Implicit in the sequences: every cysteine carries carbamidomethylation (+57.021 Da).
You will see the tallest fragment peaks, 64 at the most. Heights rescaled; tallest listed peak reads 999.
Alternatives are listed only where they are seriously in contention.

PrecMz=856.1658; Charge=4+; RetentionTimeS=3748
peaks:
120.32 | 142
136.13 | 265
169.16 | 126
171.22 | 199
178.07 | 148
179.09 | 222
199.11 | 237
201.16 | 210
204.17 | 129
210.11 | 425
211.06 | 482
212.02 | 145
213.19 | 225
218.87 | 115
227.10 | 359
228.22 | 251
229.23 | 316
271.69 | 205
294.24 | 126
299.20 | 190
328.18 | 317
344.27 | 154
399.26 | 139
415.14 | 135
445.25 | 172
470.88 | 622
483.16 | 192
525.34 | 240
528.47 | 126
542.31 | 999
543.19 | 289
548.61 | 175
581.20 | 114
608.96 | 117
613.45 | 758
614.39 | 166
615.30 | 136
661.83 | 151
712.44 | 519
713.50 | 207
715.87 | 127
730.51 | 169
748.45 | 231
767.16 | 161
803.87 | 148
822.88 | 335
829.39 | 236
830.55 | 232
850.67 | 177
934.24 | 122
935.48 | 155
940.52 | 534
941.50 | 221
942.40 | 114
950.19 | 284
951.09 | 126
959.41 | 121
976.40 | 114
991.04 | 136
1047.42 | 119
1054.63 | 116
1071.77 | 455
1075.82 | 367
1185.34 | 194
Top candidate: VQALNDMGFAPEPAVVM(ox)GHSGEDLPMVAPGNVR
Probability: 90%
Mods: oxidation on M17
Chemical formula: C147H233N41O47S3
Error: +2.2 ppm
Explained intensity: 41%
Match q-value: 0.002
Neutral mass: 3420.634 Da
Order not fixed by the main ion series: V1-A3, L4-G8, P11-D23, P25-M26, G30-R33
Identified fragments: 210.11 b2-H2O+, 271.69 y5++, 299.20 b3+, 445.25 y4+, 470.88 y9++, 525.34 y5-NH3+, 542.31 y5+, 543.19 y5+ iso1, 613.45 y6+, 614.39 y6+ iso1, 712.44 y7+, 713.50 y7+ iso1, 829.39 b8+, 940.52 y9+, 959.41 b9-NH3+, 976.40 b9+, 991.04 y19++ or b19++, 1047.42 b10+, 1185.34 b23++

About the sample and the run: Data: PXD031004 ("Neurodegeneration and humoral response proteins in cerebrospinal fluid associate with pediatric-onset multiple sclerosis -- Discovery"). The origin of the sample is Homo sapiens. Recorded for this sample: material: cerebrospinal fluid; time: first demyelinating attack. The protease used was trypsin. Instrument of acquisition: Orbitrap Fusion. Fragment m/z values are accurate only to about 0.5.